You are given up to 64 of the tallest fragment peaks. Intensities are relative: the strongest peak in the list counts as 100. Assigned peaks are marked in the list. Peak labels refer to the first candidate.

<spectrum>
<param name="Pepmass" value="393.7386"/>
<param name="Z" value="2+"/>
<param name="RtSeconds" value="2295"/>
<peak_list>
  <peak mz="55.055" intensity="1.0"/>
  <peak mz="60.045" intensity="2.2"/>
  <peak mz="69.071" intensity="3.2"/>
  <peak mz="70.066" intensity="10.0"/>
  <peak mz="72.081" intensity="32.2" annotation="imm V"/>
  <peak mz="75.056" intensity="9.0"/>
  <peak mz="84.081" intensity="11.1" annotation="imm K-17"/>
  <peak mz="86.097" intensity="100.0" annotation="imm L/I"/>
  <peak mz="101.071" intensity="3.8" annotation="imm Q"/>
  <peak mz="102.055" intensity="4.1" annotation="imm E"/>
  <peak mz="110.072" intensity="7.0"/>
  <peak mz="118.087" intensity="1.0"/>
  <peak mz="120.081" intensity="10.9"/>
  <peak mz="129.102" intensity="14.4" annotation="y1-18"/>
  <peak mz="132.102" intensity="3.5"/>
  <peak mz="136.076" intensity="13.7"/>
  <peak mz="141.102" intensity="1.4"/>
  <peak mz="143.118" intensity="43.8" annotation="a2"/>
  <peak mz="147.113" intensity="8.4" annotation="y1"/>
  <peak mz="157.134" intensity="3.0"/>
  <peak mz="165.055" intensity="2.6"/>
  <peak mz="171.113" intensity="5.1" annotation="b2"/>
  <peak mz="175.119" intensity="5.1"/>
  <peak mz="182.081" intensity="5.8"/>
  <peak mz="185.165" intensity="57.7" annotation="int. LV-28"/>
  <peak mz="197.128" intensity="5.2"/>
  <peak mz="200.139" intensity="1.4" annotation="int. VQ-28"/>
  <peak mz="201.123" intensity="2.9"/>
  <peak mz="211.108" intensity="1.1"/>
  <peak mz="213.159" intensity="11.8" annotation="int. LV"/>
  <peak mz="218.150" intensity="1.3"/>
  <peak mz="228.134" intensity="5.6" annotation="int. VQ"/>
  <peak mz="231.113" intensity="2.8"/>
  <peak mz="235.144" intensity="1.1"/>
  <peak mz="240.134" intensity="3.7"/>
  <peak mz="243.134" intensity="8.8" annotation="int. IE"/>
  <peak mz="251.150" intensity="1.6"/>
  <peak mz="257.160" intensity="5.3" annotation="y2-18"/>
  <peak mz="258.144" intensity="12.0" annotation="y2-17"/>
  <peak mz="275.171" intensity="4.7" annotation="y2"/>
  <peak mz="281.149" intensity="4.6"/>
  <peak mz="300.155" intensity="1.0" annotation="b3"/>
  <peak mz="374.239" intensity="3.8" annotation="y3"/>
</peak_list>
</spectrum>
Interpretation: GIELVQK
Est. probability: 95%
Monoisotopic mass: 785.4647 Da
Mass error: -2.6 ppm
Matched intensity: 76%
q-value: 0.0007
Species: Saccharomyces cerevisiae
Neutral mass: 785.463 Da
Order not shown by the fragments: G1-I2

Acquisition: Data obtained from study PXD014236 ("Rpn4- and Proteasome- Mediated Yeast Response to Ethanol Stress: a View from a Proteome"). This sample is of Saccharomyces cerevisiae origin. Digestion was done with trypsin. Data acquired on Q Exactive HF.